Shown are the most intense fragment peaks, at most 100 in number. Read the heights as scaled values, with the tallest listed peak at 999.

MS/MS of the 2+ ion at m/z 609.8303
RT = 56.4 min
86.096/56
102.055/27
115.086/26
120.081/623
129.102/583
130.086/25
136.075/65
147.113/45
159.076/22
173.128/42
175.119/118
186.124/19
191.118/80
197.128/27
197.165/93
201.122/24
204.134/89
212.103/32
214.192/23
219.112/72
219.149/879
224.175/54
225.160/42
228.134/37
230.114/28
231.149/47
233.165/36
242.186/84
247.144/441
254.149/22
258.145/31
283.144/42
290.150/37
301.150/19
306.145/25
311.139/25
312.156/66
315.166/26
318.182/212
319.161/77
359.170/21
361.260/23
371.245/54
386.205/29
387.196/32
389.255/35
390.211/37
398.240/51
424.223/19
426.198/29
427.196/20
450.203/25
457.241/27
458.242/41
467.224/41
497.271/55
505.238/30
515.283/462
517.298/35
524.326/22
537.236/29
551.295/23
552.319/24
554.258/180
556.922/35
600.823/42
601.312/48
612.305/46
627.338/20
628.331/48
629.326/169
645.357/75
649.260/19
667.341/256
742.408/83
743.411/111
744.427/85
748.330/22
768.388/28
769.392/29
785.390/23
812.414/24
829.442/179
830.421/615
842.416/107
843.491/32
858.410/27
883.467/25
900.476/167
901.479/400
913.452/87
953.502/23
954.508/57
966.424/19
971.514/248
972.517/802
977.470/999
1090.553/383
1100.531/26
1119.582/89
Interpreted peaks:
| m/z | ion |
|---|---|
| 86.096 | imm L/I |
| 102.055 | imm E |
| 120.081 | imm F |
| 136.075 | imm Y |
| 175.119 | y(1) |
| 214.192 | a(2) |
| 224.175 | b(2)-H2O |
| 225.160 | b(2)-NH3 |
| 242.186 | b(2) |
| 361.260 | a(3) |
| 371.245 | b(3)-H2O |
| 389.255 | b(3) |
| 424.223 | internal-LFY |
| 450.203 | y(3)-NH3 |
| 467.224 | y(3) |
| 524.326 | a(4) |
| 537.236 | y(4)-NH3 |
| 552.319 | b(4) |
| 554.258 | y(4) |
| 600.823 | precursor-H2O++ |
| 601.312 | precursor-NH3++ |
| 667.341 | y(5) |
| 977.470 | y(7) |
| 1090.553 | y(8) |
Call: KLFYLSYER (confidence 99%)
Molecular formula: C59H87N13O15 | Theoretical neutral mass: 1217.6445 Da | Protein: Long chain acyl-CoA synthetase 9 (KIW84_061175, A0A9D5A3T3) | Residues: 375-383 | Organism: Pisum sativum

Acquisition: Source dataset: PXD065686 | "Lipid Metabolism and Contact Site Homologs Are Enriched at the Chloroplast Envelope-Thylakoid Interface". Organism(s): Lathyrus oleraceus. Recorded for this sample: material: chloroplast membrane fraction; extract: sucrose gradient membrane fraction, in-gel tryptic digest. Proteins were subjected to digestion with trypsin. MS instrument: Orbitrap Eclipse.